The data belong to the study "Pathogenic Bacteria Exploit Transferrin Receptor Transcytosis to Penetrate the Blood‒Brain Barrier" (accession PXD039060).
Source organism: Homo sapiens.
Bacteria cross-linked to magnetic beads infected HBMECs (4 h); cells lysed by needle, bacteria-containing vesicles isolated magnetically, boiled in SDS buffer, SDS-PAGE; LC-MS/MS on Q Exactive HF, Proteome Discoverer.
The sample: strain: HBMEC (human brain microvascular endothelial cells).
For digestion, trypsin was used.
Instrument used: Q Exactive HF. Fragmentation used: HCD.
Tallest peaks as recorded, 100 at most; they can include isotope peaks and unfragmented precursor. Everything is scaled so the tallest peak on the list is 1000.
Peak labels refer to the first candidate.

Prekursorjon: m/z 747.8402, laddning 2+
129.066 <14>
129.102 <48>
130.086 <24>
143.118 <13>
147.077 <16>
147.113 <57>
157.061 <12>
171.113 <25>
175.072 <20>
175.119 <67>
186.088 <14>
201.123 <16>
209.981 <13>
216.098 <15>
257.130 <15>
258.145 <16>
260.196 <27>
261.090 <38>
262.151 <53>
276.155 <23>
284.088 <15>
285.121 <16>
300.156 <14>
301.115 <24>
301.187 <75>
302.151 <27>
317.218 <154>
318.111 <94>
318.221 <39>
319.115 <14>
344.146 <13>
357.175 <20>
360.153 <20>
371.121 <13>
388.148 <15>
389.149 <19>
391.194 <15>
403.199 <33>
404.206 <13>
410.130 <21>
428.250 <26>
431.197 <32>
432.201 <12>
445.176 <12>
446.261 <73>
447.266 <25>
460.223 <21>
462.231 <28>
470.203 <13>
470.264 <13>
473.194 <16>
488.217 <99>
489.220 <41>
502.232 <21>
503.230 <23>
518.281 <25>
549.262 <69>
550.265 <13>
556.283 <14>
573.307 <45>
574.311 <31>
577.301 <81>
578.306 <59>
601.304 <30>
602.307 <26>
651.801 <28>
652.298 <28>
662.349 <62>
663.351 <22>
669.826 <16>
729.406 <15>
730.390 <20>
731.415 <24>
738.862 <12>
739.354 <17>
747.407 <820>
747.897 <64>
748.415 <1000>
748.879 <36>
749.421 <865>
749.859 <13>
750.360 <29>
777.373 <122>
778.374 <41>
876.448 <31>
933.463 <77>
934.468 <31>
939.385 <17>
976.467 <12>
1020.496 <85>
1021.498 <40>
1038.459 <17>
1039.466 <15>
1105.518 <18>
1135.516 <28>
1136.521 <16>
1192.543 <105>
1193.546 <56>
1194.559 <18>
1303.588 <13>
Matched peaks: y1 (175.119) | y2 (262.151) | y3 (391.194) | y4 (462.231) | y5 (549.262) | y6 (662.349) | y7 (777.373) | y8 (876.448) | y9 (933.463) | y10 (1020.496) | y11 (1135.516) | y12 (1192.543) | b2 (175.072) | b4 (360.153) | y13-17 (1303.588) | y13-18^2 (651.801) | b2-18 (157.061) | b3-18 (285.121) | a2 (147.077) | QGD internal (301.115) | SQGD internal (388.148) | y5+i (550.265) | y13-18^2+i (652.298) | y6+i (663.351) | y7+i (778.374) | y9+i (934.468) | y10+i (1021.498) | y11+i (1136.521) | y12+i (1193.546) | y12+2i (1194.559)
Best candidate: SSQGDSGVDLSAESR [high, 99%]
Modified residues: none
Formula: C57H95N19O28
Precursor mass error: +4.3 ppm
Explained intensity: 20%
Observed mass: 1493.666 Da